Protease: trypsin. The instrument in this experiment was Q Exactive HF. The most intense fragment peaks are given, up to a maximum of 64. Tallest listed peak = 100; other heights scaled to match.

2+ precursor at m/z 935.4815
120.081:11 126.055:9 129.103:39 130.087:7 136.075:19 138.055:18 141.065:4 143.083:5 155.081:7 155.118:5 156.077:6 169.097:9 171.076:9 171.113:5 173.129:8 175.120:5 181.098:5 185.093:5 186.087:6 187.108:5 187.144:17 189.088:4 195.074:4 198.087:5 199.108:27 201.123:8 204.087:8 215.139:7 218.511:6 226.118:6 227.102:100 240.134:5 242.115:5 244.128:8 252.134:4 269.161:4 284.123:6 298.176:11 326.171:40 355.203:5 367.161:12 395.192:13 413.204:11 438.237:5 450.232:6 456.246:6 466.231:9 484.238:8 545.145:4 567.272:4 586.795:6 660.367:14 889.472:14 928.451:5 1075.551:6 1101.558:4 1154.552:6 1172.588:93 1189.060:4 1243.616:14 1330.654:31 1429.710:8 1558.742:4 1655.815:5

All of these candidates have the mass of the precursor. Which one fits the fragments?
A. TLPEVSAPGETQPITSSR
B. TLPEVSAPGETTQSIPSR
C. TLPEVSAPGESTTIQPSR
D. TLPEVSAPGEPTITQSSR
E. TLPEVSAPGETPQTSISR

Pick A, TLPEVSAPGETQPITSSR.

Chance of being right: 0.99
Fragment annotation: 175.120: y1, 187.144: a2, 215.139: b2, 226.118: APG internal, 284.123: PGE internal, 326.171: PEV internal, 413.204: PEVS internal, 450.232: y4, 484.238: PEVSA internal, 586.795: y11^2, 660.367: y6, 889.472: y8, 1075.551: y10, 1172.588: y11, 1243.616: y12, 1330.654: y13, 1429.710: y14, 1558.742: y15, 1655.815: y16